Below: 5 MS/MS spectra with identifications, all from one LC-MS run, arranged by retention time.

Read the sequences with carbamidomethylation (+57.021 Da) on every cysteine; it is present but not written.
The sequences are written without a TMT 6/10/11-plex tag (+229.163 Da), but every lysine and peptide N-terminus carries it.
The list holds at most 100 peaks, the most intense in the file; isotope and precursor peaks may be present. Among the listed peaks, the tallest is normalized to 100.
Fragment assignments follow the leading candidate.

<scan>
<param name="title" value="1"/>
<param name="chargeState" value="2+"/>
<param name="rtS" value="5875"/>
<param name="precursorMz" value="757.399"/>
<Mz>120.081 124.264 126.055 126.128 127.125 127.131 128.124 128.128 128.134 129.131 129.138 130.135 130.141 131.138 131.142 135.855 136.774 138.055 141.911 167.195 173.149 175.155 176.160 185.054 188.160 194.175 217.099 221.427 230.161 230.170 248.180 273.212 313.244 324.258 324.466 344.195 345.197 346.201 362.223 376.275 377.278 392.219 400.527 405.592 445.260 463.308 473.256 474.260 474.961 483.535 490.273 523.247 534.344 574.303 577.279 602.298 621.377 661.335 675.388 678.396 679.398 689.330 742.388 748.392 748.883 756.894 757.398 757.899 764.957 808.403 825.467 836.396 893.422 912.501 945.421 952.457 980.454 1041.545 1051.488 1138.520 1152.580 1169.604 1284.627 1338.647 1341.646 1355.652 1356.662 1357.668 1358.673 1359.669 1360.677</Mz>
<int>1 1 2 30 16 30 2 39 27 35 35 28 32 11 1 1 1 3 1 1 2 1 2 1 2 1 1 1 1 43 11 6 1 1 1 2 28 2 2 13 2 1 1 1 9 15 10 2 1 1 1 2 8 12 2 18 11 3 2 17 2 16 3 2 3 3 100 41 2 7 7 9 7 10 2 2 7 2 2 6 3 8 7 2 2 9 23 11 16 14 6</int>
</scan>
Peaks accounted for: y1 +K (376.275); y2 +S (463.308); y3 +A (534.344); y4 +S (621.377); y5 +G (678.396); y6 +F (825.467); y7 +S (912.501); y8 +E (1041.545); y9 +Q (1169.604); b1 +D (345.197); b2 +Q (473.256); b3 +E (602.298); b4 +S (689.330); b5 +F (836.396); b6 +G (893.422); b7 +S (980.454); b8 +A (1051.488); b9 +S (1138.520); y9-NH3 (1152.580); a2 (445.260); a3 (574.303); a4 (661.335); a5 (808.403); a7 (952.457); precursor-H2O^2+ (748.392); precursor-NH3^2+ (748.883); precursor^2+ (757.398); immonium F (120.081); tag ion (230.170); reporter ion (126.128); reporter ion (127.125); reporter ion (127.131); reporter ion (128.124); reporter ion (128.128); reporter ion (128.134); reporter ion (129.131); reporter ion (129.138); reporter ion (130.135); reporter ion (130.141); reporter ion (131.138); reporter ion (131.142); b1 iso1 (346.201); y1 iso1 (377.278); b2 iso1 (474.260); y5 iso1 (679.398); precursor^2+ iso1 (757.899)
Hits:
  DQESFGSASK (99%)
Mods: only the fixed ones | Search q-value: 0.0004 | Precursor neutral mass: 1512.783 Da

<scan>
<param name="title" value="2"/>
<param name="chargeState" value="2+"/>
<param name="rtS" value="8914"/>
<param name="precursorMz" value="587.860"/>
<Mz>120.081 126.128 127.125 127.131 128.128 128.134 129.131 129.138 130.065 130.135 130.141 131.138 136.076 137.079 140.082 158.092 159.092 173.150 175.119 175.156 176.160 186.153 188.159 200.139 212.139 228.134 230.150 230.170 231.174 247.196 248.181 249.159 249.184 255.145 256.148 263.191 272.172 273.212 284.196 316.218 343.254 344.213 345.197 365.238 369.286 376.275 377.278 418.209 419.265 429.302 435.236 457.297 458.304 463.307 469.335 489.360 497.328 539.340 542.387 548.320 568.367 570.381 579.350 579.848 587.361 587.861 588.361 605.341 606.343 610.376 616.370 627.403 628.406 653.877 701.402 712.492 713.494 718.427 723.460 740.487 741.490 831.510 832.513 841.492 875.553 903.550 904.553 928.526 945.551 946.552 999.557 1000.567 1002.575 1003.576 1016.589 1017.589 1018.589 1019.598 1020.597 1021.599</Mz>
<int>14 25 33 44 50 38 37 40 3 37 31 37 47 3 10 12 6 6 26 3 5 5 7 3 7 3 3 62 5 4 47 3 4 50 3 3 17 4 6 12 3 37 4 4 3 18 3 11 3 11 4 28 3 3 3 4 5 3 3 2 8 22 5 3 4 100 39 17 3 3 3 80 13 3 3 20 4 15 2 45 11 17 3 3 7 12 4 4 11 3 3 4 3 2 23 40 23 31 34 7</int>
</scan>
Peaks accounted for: y1 +R (175.119); y2 +P (272.172); y3 +Y (435.236); y4 +L (548.320); y5 +G (605.341); y6 +L (718.427); y7 +L (831.510); b1 +N (344.213); b2 +L (457.297); b3 +L (570.381); b4 +G (627.403); b5 +L (740.487); b6 +Y (903.550); y1-NH3 (158.092); y2-NH3 (255.145); y3-NH3 (418.209); y6-NH3 (701.402); b4-NH3 (610.376); b5-NH3 (723.460); a1 (316.218); a2 (429.302); a3 (542.387); a5 (712.492); a6 (875.553); precursor-NH3^2+ (579.350); precursor^2+ (587.861); int. LLG (284.196); immonium Y (136.076); tag ion (230.170); reporter ion (126.128); reporter ion (127.125); reporter ion (127.131); reporter ion (128.128); reporter ion (128.134); reporter ion (129.131); reporter ion (129.138); reporter ion (130.135); reporter ion (130.141); reporter ion (131.138); immonium Y iso1 (137.079); tag ion iso1 (231.174); y2-NH3 iso1 (256.148); b2 iso1 (458.304); precursor-NH3^2+ iso1 (579.848); precursor^2+ iso1 (588.361); y5 iso1 (606.343); b4 iso1 (628.406); a5 iso1 (713.494); b5 iso1 (741.490); y7 iso1 (832.513); b6 iso1 (904.553)
Hits:
  NLLGLYPR (99%)
Mods: only the fixed ones | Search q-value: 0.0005 | Precursor neutral mass: 1173.705 Da

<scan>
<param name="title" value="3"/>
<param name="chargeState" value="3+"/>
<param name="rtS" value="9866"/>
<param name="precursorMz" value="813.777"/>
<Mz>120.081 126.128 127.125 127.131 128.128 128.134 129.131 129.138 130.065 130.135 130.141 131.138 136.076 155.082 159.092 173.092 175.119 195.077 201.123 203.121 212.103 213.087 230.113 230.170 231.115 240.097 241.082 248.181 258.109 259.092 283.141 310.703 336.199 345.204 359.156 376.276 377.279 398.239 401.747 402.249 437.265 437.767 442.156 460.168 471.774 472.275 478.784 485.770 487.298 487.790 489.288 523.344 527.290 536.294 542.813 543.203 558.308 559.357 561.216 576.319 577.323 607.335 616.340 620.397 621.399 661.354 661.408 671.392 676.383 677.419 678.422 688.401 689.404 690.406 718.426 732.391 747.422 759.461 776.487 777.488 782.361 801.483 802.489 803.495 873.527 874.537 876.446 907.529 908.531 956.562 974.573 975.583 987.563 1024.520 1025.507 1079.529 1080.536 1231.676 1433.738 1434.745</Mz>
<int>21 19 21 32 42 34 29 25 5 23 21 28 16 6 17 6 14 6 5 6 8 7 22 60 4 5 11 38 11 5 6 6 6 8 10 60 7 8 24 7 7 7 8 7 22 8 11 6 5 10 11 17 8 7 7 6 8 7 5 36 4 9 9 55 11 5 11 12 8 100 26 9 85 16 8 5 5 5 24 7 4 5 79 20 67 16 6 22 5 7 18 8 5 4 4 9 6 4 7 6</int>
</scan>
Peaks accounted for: y1 +K (376.276); y2 +F (523.344); y3 +P (620.397); y3^2+ (310.703); y4 +G (677.419); y5 +V (776.487); y6 +M (907.529); b3 +STA (489.288); b4 +S (576.319); b5 +L (689.404); b6 +L (802.489); b7 +A (873.527); b8 +T (974.573); b10 +QE (1231.676); b12 +SD (1433.738); y5-NH3 (759.461); b4-H2O (558.308); b5-H2O (671.392); b8-H2O (956.562); a5 (661.408); int. GP (155.082); int. TA (173.092); int. SL (201.123); int. VM-CO (203.121); int. TQ-H2O (212.103); int. TQ (230.113); int. VM (231.115); int. QE-H2O (240.097); int. QE (258.109); int. TQE (359.156); int. QESD (460.168); immonium F (120.081); tag ion (230.170); reporter ion (126.128); reporter ion (127.125); reporter ion (127.131); reporter ion (128.128); reporter ion (128.134); reporter ion (129.131); reporter ion (129.138); reporter ion (130.135); reporter ion (130.141); reporter ion (131.138); y1 iso1 (377.279); b4 iso1 (577.323); y3 iso1 (621.399); y4 iso1 (678.422); b5 iso1 (690.406); y5 iso1 (777.488); b6 iso1 (803.495); b7 iso1 (874.537); y6 iso1 (908.531); b8 iso1 (975.583); b12 iso1 (1434.745)
Hits:
  STASLLATQESDVMVGPFK (99%)
Mods: only the fixed ones | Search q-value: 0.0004 | Precursor neutral mass: 2438.309 Da

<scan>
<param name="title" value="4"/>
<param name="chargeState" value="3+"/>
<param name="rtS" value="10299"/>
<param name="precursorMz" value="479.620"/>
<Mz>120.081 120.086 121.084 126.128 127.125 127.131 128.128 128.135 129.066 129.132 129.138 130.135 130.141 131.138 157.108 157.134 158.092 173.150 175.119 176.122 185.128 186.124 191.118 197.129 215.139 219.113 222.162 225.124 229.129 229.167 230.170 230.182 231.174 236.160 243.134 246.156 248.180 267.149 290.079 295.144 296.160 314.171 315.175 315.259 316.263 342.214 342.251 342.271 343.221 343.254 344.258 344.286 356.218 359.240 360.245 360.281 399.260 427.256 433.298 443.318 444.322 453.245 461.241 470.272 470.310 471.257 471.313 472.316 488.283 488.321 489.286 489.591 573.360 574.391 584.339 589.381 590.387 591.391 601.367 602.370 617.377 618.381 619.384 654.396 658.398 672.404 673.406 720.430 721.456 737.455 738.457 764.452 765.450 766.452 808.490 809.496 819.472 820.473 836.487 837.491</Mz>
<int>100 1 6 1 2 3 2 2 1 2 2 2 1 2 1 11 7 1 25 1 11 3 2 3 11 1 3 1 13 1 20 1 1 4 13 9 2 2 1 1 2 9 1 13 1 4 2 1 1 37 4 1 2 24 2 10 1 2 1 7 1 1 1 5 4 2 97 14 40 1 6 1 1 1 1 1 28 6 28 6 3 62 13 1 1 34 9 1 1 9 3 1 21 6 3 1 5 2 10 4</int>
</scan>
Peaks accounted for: y1 +R (175.119); y2 +A (246.156); y3 +I (359.240); y4 +E (488.283); y5 +I (601.367); y6 +A (672.404); y7 +F (819.472); b1 +I (343.254); b2 +Q (471.313); b3 +F (618.381); b4 +F (765.450); b5 +A (836.487); y1-H2O (157.108); y1-NH3 (158.092); y2-NH3 (229.129); y3-NH3 (342.214); y4-H2O (470.272); y4-NH3 (471.257); y5-NH3 (584.339); y6-H2O (654.396); a1 (315.259); a2 (443.318); a3 (590.387); a4 (737.455); a5 (808.490); int. AI-CO (157.134); int. AI (185.128); int. FA-CO (191.118); int. IE-CO (215.139); int. FA (219.113); int. IE-H2O (225.124); int. IE (243.134); int. FF-CO (267.149); int. FF (295.144); int. AIE-H2O (296.160); int. AIE (314.171); int. IEI (356.218); int. AIEI (427.256); int. FAIE (461.241); immonium F (120.081); tag ion (230.170); reporter ion (126.128); reporter ion (127.125); reporter ion (127.131); reporter ion (128.128); reporter ion (128.135); reporter ion (129.132); reporter ion (129.138); reporter ion (130.135); reporter ion (130.141); reporter ion (131.138); immonium F iso1 (121.084); y1 iso1 (176.122); tag ion iso1 (231.174); int. AIE iso1 (315.175); a1 iso1 (316.263); b1 iso1 (344.258); y3 iso1 (360.245); a2 iso1 (444.322); b2 iso1 (472.316); y4 iso1 (489.286); a3 iso1 (591.391); y5 iso1 (602.370); b3 iso1 (619.384); y6 iso1 (673.406); a4 iso1 (738.457); b4 iso1 (766.452); a5 iso1 (809.496); y7 iso1 (820.473); b5 iso1 (837.491)
Hits:
  IQFFAIEIAR (99%)
Mods: only the fixed ones | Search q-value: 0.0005 | Precursor neutral mass: 1435.838 Da

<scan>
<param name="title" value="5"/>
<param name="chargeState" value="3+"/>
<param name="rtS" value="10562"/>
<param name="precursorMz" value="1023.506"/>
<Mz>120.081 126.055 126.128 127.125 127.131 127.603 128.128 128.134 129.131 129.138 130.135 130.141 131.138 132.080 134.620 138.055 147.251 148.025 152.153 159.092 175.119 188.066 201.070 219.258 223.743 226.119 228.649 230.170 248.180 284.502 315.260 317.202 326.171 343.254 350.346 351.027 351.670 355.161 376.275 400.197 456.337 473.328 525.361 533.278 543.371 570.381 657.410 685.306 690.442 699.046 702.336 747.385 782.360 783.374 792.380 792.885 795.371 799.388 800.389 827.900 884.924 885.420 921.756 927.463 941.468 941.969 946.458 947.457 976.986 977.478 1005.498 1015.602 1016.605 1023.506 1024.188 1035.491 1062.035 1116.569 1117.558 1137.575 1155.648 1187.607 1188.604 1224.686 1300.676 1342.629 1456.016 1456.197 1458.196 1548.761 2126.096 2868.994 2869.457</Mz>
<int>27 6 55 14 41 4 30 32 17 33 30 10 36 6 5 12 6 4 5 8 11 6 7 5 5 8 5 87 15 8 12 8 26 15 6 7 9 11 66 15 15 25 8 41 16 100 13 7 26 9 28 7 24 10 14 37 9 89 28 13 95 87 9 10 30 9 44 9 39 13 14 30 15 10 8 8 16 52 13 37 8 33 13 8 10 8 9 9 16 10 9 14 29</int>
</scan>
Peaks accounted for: y1 +R (175.119); y6 (702.336); y6^2+ (351.670); y7 +P (799.388); y7^2+ (400.197); y8 +F (946.458); y10 +GL (1116.569); y11 +A (1187.607); y12 +L (1300.676); y21^2+ (1137.575); b1 +S (317.202); b3 +TD (533.278); b5 +FD (795.371); b12^2+ (792.380); b13^2+ +A (827.900); b14^2+ +N (884.924); b15^2+ +L (941.468); b16^2+ +A (976.986); b17^2+ +G (1005.498); b18^2+ +L (1062.035); y6-NH3 (685.306); y7-NH3 (782.360); b7-NH3 (1035.491); b12-H2O^2+ (783.374); precursor^3+ (1023.506); immonium F (120.081); tag ion (230.170); reporter ion (126.128); reporter ion (127.125); reporter ion (127.131); reporter ion (128.128); reporter ion (128.134); reporter ion (129.131); reporter ion (129.138); reporter ion (130.135); reporter ion (130.141); reporter ion (131.138); y7 iso1 (800.389); b14^2+ iso1 (885.420); b15^2+ iso1 (941.969); y8 iso1 (947.457); y11 iso1 (1188.604)
Hits:
  STDFDRTLMSAEANLAGLFPPNGMQR (99%)
Mods: only the fixed ones | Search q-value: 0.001 | Precursor neutral mass: 3067.496 Da

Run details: Sample from Homo sapiens. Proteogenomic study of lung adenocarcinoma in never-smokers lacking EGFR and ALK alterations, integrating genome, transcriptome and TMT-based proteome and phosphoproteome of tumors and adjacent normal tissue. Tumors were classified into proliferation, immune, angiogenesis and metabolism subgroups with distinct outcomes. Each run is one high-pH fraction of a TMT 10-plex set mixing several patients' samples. Conditions of this sample: material: lung tissue; clinical group: never-smoker lung adenocarcinoma without EGFR or ALK alteration; extract: tryptic peptides, high-pH reversed-phase fraction, global proteome; fraction: 2. Enzyme: trypsin. Tandem mass spectra were obtained on Q Exactive by means of HCD fragmentation.